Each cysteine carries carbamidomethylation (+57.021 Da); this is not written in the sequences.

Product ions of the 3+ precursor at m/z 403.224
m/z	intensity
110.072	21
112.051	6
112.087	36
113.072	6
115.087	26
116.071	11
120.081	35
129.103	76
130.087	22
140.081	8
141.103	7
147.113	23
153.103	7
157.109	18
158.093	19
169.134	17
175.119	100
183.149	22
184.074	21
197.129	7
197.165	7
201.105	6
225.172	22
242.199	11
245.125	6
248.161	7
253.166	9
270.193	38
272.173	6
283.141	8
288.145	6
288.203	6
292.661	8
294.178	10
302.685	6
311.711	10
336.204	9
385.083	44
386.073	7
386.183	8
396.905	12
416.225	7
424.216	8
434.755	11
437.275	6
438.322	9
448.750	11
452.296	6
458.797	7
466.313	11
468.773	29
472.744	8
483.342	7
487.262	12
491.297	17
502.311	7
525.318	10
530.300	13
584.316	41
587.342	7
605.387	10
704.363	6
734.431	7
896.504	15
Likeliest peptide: KLS[Phospho]LRPGQTK
Match confidence: probable, 90%
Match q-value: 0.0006; Protein: Sec7 domain-containing protein (NCU02347, Q7S408); Observed mass: 1206.650 Da; Stretches of unproven order: K1-R5, P6-Q8
Fragment annotation:
110.072	21	?
112.051	6	?
112.087	36	R-NH3 immonium
113.072	6	?
115.087	26	?
116.071	11	y_2-NH3^2
120.081	35	?
129.103	76	y_1-H2O
130.087	22	y_1-NH3
140.081	8	?
141.103	7	?
147.113	23	y_1
153.103	7	?
157.109	18	?
158.093	19	?
169.134	17	?
175.119	100	?
183.149	22	?
184.074	21	?
197.129	7	?
197.165	7	?
201.105	6	?
225.172	22	?
242.199	11	?
245.125	6	?
248.161	7	y_2
253.166	9	?
270.193	38	?
272.173	6	?
283.141	8	?
288.145	6	?
288.203	6	?
292.661	8	?
294.178	10	?
302.685	6	?
311.711	10	?
336.204	9	?
385.083	44	?
386.073	7	?
386.183	8	?
396.905	12	?
416.225	7	?
424.216	8	?
434.755	11	y_8-H3PO4^2
437.275	6	?
438.322	9	?
448.750	11	?
452.296	6	?
458.797	7	?
466.313	11	?
468.773	29	?
472.744	8	?
483.342	7	?
487.262	12	?
491.297	17	y_9-H3PO4^2
502.311	7	?
525.318	10	?
530.300	13	y_5
584.316	41	?
587.342	7	?
605.387	10	?
704.363	6	?
734.431	7	?
896.504	15	?

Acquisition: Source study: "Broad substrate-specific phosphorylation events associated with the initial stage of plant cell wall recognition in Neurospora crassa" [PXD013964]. In terms of species, the sample is from Neurospora crassa. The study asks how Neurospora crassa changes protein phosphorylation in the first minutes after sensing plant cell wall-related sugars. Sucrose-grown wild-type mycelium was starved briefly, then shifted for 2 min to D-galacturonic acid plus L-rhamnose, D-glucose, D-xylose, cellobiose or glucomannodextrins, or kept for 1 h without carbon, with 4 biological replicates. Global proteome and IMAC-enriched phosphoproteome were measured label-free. Recorded for this sample: strain: FGSC 2489; genotype: wild type; medium: Vogel's salts, pre-grown on 2% sucrose; treatment: D-xylose; dose: 2 mM; time: 2 minute; extract: IMAC phosphopeptide enrichment. Digestion: trypsin. For these measurements the instrument was Q Exactive.